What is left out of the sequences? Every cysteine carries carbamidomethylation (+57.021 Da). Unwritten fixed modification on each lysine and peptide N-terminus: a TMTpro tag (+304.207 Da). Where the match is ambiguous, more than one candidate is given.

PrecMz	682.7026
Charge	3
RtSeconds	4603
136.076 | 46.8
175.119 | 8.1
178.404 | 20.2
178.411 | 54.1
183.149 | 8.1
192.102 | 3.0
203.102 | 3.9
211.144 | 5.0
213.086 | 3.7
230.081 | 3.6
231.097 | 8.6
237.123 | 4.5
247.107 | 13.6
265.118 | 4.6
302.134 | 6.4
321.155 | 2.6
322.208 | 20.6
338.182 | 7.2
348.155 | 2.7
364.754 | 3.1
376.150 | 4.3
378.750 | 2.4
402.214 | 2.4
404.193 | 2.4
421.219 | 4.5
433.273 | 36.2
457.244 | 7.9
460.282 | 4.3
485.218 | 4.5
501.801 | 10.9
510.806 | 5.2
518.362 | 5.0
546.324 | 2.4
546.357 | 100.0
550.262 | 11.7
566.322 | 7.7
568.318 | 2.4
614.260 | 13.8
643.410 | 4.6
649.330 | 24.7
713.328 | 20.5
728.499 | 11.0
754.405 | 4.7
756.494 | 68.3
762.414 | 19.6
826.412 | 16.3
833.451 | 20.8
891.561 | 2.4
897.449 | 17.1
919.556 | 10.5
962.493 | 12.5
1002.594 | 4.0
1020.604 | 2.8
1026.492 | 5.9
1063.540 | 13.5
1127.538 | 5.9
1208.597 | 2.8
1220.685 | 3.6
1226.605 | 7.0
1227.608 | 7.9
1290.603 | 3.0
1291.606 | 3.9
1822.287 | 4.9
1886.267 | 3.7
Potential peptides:
1. QLPIYTEAIVEM[Oxidation]YR, probability 99%
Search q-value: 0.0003; Species: Homo sapiens
Fragment annotation: 136.076 imm. Y; 175.119 y1; 183.149 LP-CO internal; 203.102 TE-CO internal; 211.144 LP internal; 213.086 TE-H2O internal; 231.097 TE internal; 237.123 YT-CO internal; 247.107 YT-H2O internal; 265.118 YT internal; 302.134 TEA internal; 321.155 y2-NH3; 338.182 y2; 421.219 y3-CH4SO; 433.273 b1; 485.218 y3; 518.362 a2; 546.357 b2; 550.262 y4-CH4SO; 614.260 y4; 643.410 b3; 649.330 y5-CH4SO; 713.328 y5; 728.499 a4; 756.494 b4; 762.414 y6-CH4SO; 826.412 y6; 833.451 y7-CH4SO; 891.561 a5; 897.449 y7; 919.556 b5; 962.493 y8-CH4SO; 1002.594 b6-H2O; 1020.604 b6; 1026.492 y8; 1063.540 y9-CH4SO; 1127.538 y9; 1220.685 b8; 1226.605 y10-CH4SO; 1227.608 y10-CH4SO M+1; 1290.603 y10; 1291.606 y10 M+1

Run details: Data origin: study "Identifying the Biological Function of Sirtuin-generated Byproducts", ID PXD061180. The sample analysed here came from Homo sapiens. Recorded for this sample: strain: HCT116; material: cell lysate; extract: soluble fraction after 48-58 °C heat gradient; multiplexed treatments: water control, O-acetyl-ADP-ribose, ADP-ribose, nicotinamide, NAD, AMP (1 mM each). Protease used: trypsin. Fragmentation was carried out by HCD, with Orbitrap Fusion Lumos as the instrument.